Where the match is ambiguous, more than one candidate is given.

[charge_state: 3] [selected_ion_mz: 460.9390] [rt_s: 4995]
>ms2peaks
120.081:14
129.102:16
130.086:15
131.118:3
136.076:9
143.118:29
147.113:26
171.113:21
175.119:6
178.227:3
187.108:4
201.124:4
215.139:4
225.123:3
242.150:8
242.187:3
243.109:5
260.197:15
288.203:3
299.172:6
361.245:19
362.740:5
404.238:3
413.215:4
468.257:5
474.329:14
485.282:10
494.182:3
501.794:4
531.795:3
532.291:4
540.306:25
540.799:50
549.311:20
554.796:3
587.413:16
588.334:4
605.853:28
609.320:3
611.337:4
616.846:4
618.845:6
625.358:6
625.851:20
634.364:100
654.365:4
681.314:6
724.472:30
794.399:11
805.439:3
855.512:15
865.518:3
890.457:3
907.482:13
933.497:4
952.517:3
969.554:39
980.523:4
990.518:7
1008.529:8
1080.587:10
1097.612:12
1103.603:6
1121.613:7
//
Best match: LGLQNMHLLTLK
Reliability: 99%
Modified residues: none | Calculated monoisotopic mass: 1379.7959 Da | Error: -0.5 ppm | Explained intensity: 82% | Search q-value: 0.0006 | Protein match: Microfibril-associated glycoprotein 4 (MFAP4, P55083) | Location: 112-123 | Residues the ladder does not order: none
Assignments:
129.102 y1-H2O
130.086 y1-NH3
143.118 a2
147.113 y1
171.113 b2
215.139 LT internal
242.150 LQ internal
242.187 y2-H2O
243.109 QN internal
260.197 y2
299.172 GLQ internal
361.245 y3
362.740 y6 2+
404.238 y10 3+
413.215 GLQN internal
474.329 y4
485.282 y8 2+
540.306 y9-H2O 2+
540.799 y9-NH3 2+
549.311 y9 2+
587.413 y5
605.853 y10 2+
625.358 y11-H2O 2+
625.851 y11-NH3 2+
634.364 y11 2+
724.472 y6
794.399 b7
855.512 y7
890.457 b8-NH3
907.482 b8
969.554 y8
1080.587 y9-NH3
1097.612 y9
1103.603 b10-H2O
1121.613 b10

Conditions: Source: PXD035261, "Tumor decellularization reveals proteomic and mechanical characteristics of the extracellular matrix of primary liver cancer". The sample was obtained from Homo sapiens. The digesting enzyme was trypsin. Spectra were acquired by HCD fragmentation; the instrument was Orbitrap Fusion Lumos.